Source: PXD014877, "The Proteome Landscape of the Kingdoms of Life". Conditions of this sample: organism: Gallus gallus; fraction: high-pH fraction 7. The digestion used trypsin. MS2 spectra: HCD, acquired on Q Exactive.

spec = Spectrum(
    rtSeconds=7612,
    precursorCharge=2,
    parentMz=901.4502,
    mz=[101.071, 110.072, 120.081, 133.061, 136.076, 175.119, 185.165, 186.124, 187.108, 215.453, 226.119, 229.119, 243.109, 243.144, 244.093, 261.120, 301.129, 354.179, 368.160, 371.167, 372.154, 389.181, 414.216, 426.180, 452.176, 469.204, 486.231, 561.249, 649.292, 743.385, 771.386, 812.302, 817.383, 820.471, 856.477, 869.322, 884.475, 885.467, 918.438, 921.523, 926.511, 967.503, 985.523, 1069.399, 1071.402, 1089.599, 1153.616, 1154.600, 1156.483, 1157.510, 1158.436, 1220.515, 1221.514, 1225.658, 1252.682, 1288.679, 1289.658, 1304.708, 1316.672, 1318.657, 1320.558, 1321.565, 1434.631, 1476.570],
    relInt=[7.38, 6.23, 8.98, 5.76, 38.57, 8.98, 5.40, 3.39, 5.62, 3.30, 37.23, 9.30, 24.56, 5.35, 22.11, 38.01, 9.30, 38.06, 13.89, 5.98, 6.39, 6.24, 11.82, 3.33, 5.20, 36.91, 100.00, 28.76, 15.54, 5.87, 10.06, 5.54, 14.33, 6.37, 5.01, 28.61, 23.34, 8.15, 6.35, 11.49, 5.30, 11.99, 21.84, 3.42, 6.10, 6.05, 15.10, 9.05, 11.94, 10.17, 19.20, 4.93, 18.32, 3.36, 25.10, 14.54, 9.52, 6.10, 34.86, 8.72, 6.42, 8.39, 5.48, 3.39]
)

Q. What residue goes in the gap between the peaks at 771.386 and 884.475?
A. A difference of 113.089 is observed; it matches leucine or isoleucine (L/I), residue mass 113.084.

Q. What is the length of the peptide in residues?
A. 15 amino acid residues.

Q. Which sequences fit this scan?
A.
1. YHLM[Oxidation]PIITPAYPQQN	0.99

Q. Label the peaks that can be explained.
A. imm(Q) (101.07), imm(H) (110.07), y1 (133.06), imm(Y) (136.08), int. PQ (226.12), y2-H2O (243.11), y2-NH3 (244.09), y2 (261.12), b2 (301.13), int. PQQ (354.18), y3-H2O (371.17), y3-NH3 (372.15), y3 (389.18), b3 (414.22), y4-NH3 (469.20), y4 (486.23), b4 (561.25), y5 (649.29), b6 (771.39), y7 (817.38), b7-CH4SO (820.47), a7 (856.48), b7 (884.48), y8 (918.44), b8-CH4SO (921.52), b8-H2O (967.50), b8 (985.52), b10 (1153.62), b11-CH4SO (1252.68), a11 (1288.68), b11 (1316.67)